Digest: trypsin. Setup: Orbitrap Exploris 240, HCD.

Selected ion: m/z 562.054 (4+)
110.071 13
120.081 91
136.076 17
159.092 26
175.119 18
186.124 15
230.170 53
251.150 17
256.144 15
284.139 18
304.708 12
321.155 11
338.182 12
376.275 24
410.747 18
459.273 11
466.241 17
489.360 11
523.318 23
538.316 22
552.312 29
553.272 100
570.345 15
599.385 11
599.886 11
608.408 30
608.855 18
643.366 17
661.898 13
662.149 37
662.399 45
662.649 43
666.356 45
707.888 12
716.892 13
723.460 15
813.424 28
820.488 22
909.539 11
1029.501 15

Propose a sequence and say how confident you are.
IHK(+229.16)PDPWLSEFLSQYR, 99%

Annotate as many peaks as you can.
* 175.119 = y(1) +R
* 338.182 = y(2) +Y
* 466.241 = y(3) +Q
* 553.272 = y(4) +S
* 666.356 = y(5) +L
* 813.424 = y(6) +F
* 1029.501 = y(8) +SE
* 251.150 = b(2) +IH
* 608.408 = b(3) +K(+229.16)
* 304.708 = b(3)^2
* 820.488 = b(5) +PD
* 410.747 = b(5)^2
* 459.273 = b(6)^2 +P
* 552.312 = b(7)^2 +W
* 608.855 = b(8)^2 +L
* 716.892 = b(10)^2 +SE
* 321.155 = y(2)-17
* 643.366 = b(9)-18^2
* 707.888 = b(10)-18^2
* 256.144 = internal PW-28
* 284.139 = internal PW
* 570.345 = internal K(+229.16)PD
* 110.071 = immonium H
* 120.081 = immonium F
* 136.076 = immonium Y
* 159.092 = immonium W
* 230.170 = tag ion

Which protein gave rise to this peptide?
Peroxisomal bifunctional enzyme (Ehhadh, Q9DBM2), residues 584 to 599.

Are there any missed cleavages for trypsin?
There are none.

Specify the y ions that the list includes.
y1, y2, y3, y4, y5, y6 and y8.